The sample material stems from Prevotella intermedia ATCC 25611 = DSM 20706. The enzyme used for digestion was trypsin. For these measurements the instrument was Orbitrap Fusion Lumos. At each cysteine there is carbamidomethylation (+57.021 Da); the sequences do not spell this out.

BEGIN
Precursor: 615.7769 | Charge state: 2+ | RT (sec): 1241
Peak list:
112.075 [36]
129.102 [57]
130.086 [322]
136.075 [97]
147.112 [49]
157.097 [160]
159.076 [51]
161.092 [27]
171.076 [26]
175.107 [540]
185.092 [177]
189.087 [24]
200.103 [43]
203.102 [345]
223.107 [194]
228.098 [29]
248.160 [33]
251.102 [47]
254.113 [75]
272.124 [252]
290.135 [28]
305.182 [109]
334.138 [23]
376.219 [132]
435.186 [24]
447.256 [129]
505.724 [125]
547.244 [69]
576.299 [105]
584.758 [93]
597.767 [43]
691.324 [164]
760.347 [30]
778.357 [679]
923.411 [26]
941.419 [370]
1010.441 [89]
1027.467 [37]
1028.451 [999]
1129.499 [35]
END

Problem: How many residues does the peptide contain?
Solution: Number of residues: 12.

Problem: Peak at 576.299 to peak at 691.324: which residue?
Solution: With a residue mass of 115.027, asparagine (N) with deamidation matches the gap of 115.025.

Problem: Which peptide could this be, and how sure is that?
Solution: TTSYSN[+0.9840]EAAGTK, very high

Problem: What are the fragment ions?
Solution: 1028.451: y10; 778.357: y8; 175.107: a2; 941.419: y9; 203.102: b2; 130.086: y1-NH3; 272.124: b3-H2O; 223.107: int(SY-CO); 185.092: b2-H2O; 691.324: y7; 376.219: y4; 447.256: y5; 505.724: y10-H2O++; 305.182: y3; 576.299: y6; 136.075: imm(Y); 1010.441: y10-H2O; 129.102: y1-H2O; 159.076: int(GT); 147.112: y1; 251.102: int(SY); 200.103: int(AAG); 1129.499: y11; 248.160: y2; 760.347: y8-H2O; 290.135: b3; 161.092: int(TS-CO); 923.411: y9-H2O; 171.076: int(TS-H2O); 189.087: int(TS); 435.186: b4-H2O

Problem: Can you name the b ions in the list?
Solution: b2 and b3.

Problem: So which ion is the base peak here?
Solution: The signal at m/z 1028.451 is annotated y10: the last 10 residues (SYSNEAAGTK), charge 1+.

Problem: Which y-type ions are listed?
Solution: y1, y2, y3, y4, y5, y6, y7, y8, y9, y10 and y11.

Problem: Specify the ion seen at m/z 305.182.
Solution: m/z 305.182 is assigned as y3, that is, the last 3 residues (GTK), charge 1+.